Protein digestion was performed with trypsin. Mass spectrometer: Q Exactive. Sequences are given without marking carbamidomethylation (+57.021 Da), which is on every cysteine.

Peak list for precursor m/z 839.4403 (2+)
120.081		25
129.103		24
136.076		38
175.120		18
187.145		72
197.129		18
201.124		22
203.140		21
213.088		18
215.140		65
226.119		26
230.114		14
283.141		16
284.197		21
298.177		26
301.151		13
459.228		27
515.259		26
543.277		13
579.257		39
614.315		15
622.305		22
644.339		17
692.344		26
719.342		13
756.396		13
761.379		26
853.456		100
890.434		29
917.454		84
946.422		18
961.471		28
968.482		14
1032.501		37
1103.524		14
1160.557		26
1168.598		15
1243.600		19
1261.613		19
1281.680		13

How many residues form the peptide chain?
Residue count: 16.

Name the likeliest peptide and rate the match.
LEKGDAFEAAQTITLA
How sure: 0.99
Competing matches: none

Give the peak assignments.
{"120.081": "Imm-F", "203.140": "y2", "215.140": "a2", "301.151": "internal KGD", "543.277": "b5", "614.315": "b6", "622.305": "b12-H2O++", "761.379": "b7", "890.434": "b8", "961.471": "b9", "1032.501": "b10", "1160.557": "b11", "1243.600": "b12-H2O", "1261.613": "b12"}

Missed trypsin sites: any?
n = 1; after K3.

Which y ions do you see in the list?
y2.

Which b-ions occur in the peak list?
b5, b6, b7, b8, b9, b10, b11 and b12.